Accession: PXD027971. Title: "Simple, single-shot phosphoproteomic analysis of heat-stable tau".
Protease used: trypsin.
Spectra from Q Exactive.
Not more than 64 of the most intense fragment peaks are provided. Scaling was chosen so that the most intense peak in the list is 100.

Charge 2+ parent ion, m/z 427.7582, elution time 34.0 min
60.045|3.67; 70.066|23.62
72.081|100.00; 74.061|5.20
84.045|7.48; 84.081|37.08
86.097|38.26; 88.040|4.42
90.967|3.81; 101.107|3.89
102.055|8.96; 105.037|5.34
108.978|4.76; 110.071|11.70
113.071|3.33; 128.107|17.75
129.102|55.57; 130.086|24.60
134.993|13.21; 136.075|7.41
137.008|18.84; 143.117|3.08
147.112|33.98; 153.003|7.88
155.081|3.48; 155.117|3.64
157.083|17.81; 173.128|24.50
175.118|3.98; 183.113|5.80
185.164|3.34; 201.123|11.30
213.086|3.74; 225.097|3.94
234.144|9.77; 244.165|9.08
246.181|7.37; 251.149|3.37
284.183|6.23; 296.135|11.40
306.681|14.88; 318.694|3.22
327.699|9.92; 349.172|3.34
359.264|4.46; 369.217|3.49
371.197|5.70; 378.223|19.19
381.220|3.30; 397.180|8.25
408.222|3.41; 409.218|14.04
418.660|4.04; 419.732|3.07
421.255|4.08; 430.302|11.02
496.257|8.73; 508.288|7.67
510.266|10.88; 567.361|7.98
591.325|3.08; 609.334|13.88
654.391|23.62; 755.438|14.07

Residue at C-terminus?
Lysine, symbol K.

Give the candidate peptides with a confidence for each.
1) VTSHAIVK, high

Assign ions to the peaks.
60.045: immonium S
72.081: immonium V
74.061: immonium T
84.081: immonium K-NH3
86.097: immonium L/I
101.107: immonium K
110.071: immonium H
129.102: y1-H2O
130.086: y1-NH3
147.112: y1
173.128: a2
183.113: b2-H2O
201.123: b2
225.097: int(SH)
246.181: y2
284.183: y5++
296.135: int(SHA)
318.694: y6-H2O++
327.699: y6++
359.264: y3
369.217: y7-H2O++
378.223: y7++
397.180: int(TSHA)
409.218: int(SHAI)
421.255: int(HAIV)
430.302: y4
567.361: y5
591.325: b6-H2O
609.334: b6
654.391: y6
755.438: y7

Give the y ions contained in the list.
y1, y2, y3, y4, y5, y6 and y7.

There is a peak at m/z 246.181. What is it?
m/z 246.181, ion y2, the last 2 residues (VK), charge 1+.

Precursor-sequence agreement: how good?
Referenced to the computed m/z of 427.7584, the error is -0.4 ppm.

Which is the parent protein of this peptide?
Neurofilament medium polypeptide (Nefm, P12839, Rattus norvegicus), residues 833 to 840; it is shared, with other genes numbering 2.